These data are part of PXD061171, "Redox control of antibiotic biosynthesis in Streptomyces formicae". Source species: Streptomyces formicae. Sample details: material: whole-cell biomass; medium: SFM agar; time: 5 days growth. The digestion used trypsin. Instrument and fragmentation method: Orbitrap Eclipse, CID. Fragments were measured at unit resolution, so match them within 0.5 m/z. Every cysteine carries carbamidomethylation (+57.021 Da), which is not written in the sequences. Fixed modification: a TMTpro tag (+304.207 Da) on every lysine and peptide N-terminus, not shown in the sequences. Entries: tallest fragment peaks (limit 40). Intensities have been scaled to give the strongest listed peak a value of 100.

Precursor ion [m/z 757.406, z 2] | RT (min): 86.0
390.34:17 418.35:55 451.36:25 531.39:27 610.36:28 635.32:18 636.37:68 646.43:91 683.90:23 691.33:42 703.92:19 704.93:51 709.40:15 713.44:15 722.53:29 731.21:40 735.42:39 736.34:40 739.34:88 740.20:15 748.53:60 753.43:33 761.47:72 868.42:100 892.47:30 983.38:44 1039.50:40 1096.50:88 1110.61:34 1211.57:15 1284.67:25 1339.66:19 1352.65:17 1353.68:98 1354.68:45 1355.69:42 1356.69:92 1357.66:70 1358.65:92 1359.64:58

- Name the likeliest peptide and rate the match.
  LIDDMFATQR
Match probability: 0.99

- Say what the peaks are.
  390.34 (a1) | 418.35 (b1) | 531.39 (b2) | 646.43 (b3) | 748.53 (prec-H2O(2+)) | 753.43 (y6) | 761.47 (b4) | 868.42 (y7) | 892.47 (b5) | 983.38 (y8) | 1039.50 (b6) | 1096.50 (y9) | 1110.61 (b7) | 1211.57 (b8) | 1339.66 (b9)

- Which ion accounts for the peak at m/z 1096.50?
  m/z 1096.50 is assigned as y9, that is, the last 9 residues (IDDMFATQR), charge 1+.

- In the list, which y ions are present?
  y6, y7, y8 and y9.

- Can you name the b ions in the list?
  b1, b2, b3, b4, b5, b6, b7, b8 and b9.